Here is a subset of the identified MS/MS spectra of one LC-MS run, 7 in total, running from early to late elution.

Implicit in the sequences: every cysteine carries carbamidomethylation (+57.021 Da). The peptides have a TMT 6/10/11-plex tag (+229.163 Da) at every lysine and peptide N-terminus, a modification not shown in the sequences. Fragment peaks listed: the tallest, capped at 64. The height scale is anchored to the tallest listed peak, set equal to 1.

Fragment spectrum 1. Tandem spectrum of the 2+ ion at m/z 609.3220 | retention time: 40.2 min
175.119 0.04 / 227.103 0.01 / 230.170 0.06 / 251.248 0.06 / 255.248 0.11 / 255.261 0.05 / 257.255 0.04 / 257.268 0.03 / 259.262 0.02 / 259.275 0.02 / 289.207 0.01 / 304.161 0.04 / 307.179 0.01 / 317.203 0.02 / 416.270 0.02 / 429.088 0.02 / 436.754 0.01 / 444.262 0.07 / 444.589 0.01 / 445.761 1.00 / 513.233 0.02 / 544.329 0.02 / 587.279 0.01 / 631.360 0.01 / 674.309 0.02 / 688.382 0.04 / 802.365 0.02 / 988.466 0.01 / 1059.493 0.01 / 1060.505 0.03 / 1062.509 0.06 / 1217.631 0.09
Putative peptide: SVQSGPEER (90%)
Precursor error: +3.6 ppm
Cleavages seen: 7 of 8
Residues the ladder does not order: P6-E7
Peak identities: 175.119 y1; 230.170 cleaved tag; 289.207 a1; 304.161 y2; 317.203 b1; 416.270 b2; 513.233 y4-17; 544.329 b3; 587.279 y5; 631.360 b4; 674.309 y6; 688.382 b5; 802.365 y7; 1217.631 precursor

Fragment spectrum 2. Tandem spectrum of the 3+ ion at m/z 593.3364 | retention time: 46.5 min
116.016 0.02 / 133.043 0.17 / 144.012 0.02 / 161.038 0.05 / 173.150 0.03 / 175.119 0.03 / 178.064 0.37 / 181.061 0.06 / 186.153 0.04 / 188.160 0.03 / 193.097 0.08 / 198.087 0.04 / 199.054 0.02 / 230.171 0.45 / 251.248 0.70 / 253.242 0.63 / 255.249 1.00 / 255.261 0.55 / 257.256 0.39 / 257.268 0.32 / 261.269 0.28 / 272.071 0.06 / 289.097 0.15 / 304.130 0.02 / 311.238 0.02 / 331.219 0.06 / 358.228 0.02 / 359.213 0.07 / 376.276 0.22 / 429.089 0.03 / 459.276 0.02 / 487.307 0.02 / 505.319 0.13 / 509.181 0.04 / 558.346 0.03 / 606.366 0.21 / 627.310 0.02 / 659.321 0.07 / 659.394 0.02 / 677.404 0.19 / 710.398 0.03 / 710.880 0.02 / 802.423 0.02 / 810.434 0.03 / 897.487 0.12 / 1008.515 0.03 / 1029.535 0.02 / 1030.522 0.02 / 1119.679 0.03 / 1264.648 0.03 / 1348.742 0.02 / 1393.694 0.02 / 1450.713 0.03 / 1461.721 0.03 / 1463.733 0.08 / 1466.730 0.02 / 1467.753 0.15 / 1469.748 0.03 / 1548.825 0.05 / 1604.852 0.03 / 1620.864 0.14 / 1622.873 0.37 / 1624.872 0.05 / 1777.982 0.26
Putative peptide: EAGGDEEQKK (90%)
Precursor error: +2.7 ppm
Cleavages seen: 4 of 9
Protein's organism: Cyprinodon variegatus
Residues the ladder does not order: G3-D5, E6-K9
Peak identities: 230.171 cleaved tag; 331.219 a1; 359.213 b1; 376.276 y1; 459.276 a3; 487.307 y4-17^2; 659.321 b5; 710.398 y9^2; 1119.679 y5; 1348.742 y8; 1777.982 precursor

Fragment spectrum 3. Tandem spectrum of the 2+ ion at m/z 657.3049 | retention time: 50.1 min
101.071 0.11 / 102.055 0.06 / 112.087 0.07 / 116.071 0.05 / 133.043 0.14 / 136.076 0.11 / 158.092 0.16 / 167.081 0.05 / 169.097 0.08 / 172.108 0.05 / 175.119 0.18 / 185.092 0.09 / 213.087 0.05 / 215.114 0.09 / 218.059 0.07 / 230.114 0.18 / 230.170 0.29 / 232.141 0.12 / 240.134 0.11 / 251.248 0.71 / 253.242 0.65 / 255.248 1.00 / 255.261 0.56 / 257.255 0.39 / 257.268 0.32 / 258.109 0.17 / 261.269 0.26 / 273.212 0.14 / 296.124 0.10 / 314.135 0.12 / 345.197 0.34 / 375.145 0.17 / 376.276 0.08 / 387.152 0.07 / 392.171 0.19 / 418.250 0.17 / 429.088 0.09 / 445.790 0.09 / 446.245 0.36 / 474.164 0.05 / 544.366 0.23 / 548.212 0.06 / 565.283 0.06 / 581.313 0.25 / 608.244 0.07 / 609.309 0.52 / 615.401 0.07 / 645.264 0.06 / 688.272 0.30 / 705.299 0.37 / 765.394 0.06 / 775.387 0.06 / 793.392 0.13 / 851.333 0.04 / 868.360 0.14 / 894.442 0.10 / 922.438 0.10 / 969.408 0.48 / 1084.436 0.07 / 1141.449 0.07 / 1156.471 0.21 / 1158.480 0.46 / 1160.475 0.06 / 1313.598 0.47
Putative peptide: DTYPSECGR (99%)
Precursor error: +2.4 ppm
Cleavages seen: 8 of 8
Protein's organism: Cyprinodon variegatus
Residues the ladder does not order: none
Peak identities: 102.055 imm E; 112.087 imm R-17; 133.043 imm C(cam); 136.076 imm Y; 158.092 y1-17; 175.119 y1; 215.114 y2-17; 230.170 cleaved tag; 232.141 y2; 296.124 internal-PSE-18; 314.135 internal-PSE; 345.197 b1; 375.145 y3-17; 392.171 y3; 418.250 a2; 446.245 b2; 474.164 internal-PSEC; 581.313 a3; 608.244 y5; 609.309 b3; 688.272 y6-17; 705.299 y6; 765.394 a5; 775.387 b5-18; 793.392 b5; 851.333 y7-17; 868.360 y7; 894.442 a6; 922.438 b6; 969.408 y8; 1313.598 precursor

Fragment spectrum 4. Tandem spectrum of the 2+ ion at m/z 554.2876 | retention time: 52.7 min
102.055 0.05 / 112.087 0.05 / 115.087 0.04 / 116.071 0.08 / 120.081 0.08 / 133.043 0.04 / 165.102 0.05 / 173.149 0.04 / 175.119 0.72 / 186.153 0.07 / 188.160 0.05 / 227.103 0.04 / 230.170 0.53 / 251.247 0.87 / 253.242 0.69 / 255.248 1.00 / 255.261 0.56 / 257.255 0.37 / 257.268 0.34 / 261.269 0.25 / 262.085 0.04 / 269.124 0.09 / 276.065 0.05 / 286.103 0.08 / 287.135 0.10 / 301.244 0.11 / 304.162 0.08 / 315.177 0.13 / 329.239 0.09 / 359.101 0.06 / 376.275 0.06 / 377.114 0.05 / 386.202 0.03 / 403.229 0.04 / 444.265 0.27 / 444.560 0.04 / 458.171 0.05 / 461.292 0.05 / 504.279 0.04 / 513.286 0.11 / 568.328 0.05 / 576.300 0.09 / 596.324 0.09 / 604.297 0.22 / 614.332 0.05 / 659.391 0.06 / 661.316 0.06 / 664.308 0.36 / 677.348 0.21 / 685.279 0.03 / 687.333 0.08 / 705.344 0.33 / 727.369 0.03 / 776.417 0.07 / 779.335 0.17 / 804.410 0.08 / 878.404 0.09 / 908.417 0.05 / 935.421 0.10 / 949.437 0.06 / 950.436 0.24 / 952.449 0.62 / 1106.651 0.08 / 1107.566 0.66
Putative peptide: VDCTVER (99%)
Precursor error: +1.2 ppm
Cleavages seen: 6 of 6
Protein's organism: Cyprinodon variegatus
Residues the ladder does not order: none
Peak identities: 102.055 imm E; 112.087 imm R-17; 133.043 imm C(cam); 175.119 y1; 230.170 cleaved tag; 287.135 y2-17; 301.244 a1; 304.162 y2; 329.239 b1; 359.101 internal-DCT-18; 377.114 internal-DCT; 386.202 y3-17; 403.229 y3; 444.265 b2; 504.279 y4; 576.300 a3; 604.297 b3; 664.308 y5; 677.348 a4; 687.333 b4-18; 705.344 b4; 776.417 a5; 779.335 y6; 804.410 b5; 1107.566 precursor

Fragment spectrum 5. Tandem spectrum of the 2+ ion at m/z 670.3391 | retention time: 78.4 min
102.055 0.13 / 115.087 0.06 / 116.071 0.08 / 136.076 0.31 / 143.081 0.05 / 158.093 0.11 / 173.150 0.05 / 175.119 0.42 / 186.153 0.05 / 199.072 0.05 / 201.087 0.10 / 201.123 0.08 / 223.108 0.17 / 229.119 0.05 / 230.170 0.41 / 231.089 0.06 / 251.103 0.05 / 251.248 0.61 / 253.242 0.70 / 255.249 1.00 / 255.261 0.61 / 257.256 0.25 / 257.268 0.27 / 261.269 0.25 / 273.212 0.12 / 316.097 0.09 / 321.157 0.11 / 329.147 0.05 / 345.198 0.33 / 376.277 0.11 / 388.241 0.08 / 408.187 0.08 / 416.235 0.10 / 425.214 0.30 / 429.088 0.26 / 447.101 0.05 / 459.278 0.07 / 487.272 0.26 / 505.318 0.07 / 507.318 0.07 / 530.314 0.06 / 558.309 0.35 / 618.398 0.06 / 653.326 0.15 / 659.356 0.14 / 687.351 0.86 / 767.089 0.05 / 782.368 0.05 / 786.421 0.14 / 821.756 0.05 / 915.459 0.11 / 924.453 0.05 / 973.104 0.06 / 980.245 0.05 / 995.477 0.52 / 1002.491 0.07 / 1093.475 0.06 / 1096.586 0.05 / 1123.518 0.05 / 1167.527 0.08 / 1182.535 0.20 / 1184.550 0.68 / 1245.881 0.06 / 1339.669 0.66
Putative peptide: DAAAEVESYR (99%)
Precursor error: +1.3 ppm
Cleavages seen: 9 of 9
Residues the ladder does not order: none
Peak identities: 102.055 imm E; 136.076 imm Y; 158.093 y1-17; 175.119 y1; 230.170 cleaved tag; 321.157 y2-17; 345.198 b1; 388.241 a2; 408.187 y3-17; 416.235 b2; 425.214 y3; 459.278 a3; 487.272 b3; 530.314 a4; 558.309 b4; 653.326 y5; 659.356 a5; 687.351 b5; 782.368 y6; 786.421 b6; 915.459 b7; 995.477 y9; 1002.491 b8; 1339.669 precursor

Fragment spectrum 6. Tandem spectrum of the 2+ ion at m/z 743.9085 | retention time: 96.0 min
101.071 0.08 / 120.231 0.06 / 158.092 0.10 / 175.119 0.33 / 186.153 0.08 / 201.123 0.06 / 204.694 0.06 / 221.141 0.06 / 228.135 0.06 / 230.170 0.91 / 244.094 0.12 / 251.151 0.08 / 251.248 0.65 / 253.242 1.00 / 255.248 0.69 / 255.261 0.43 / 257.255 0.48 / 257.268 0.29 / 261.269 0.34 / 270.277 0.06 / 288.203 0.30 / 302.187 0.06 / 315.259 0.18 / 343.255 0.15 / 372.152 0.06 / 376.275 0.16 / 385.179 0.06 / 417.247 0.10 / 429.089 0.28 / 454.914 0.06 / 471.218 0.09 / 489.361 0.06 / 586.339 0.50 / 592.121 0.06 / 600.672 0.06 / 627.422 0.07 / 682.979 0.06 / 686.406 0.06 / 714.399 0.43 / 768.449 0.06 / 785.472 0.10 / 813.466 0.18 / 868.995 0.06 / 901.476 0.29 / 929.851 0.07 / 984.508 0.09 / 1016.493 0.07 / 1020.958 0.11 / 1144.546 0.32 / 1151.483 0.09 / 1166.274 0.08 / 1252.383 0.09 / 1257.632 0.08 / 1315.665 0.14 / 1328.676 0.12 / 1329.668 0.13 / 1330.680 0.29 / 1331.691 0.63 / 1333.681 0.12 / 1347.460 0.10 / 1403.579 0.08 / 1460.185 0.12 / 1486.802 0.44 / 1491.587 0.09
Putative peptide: IQDQVQEELR (99%)
Precursor error: +2.3 ppm
Cleavages seen: 8 of 9
Protein's organism: Cyprinodon variegatus
Residues the ladder does not order: Q6-E7
Peak identities: 101.071 imm Q; 158.092 y1-17; 175.119 y1; 230.170 cleaved tag; 288.203 y2; 315.259 a1; 343.255 b1; 372.152 internal-QDQ; 417.247 y3; 471.218 internal-QDQV; 586.339 b3; 686.406 a4; 714.399 b4; 785.472 a5; 813.466 b5; 901.476 y7; 1016.493 y8; 1486.802 precursor

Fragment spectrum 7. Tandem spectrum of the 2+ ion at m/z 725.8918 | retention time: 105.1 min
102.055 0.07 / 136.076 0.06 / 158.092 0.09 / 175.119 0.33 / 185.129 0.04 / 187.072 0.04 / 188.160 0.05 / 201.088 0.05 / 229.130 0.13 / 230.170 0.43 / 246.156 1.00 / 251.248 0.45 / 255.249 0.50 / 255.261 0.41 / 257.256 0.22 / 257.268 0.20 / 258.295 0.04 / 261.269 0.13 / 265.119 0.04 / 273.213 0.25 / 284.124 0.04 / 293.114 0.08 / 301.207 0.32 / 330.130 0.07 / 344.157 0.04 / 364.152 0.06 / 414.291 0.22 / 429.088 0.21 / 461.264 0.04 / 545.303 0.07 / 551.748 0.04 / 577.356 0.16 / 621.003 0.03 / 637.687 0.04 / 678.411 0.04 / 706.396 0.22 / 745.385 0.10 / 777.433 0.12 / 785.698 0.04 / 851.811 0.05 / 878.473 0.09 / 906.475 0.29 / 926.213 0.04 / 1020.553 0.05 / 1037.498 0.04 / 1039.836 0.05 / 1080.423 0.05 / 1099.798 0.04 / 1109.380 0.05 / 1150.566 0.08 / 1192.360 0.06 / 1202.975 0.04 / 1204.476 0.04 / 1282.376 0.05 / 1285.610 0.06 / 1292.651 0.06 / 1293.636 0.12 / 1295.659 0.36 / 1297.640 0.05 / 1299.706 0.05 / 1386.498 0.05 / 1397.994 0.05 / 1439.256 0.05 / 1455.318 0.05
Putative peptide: ALYEAELADAR (99%)
Precursor error: +1.7 ppm
Cleavages seen: 8 of 10
Residues the ladder does not order: L7-D9
Peak identities: 102.055 imm E; 136.076 imm Y; 158.092 y1-17; 175.119 y1; 185.129 internal-LA; 187.072 internal-AD; 201.088 internal-EA; 229.130 y2-17; 230.170 cleaved tag; 246.156 y2; 265.119 internal-YE-28; 273.213 a1; 293.114 internal-YE; 301.207 b1; 330.130 internal-EAE; 344.157 y3-17; 364.152 internal-YEA; 414.291 b2; 545.303 y5; 577.356 b3; 706.396 b4; 745.385 y7; 777.433 b5; 906.475 b6; 1037.498 y9; 1150.566 y10

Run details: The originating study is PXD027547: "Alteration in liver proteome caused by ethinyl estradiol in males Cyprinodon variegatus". The sample was prepared from Cyprinodon variegatus. Sample conditions: run type: fraction series; material: liver; sex: male; TMT mix: 5 ethinyl estradiol 100 ng/L pools and 5 solvent control (DMSO) pools; time: 7 days exposure. Proteolysis: trypsin. Measured on LTQ Orbitrap Elite.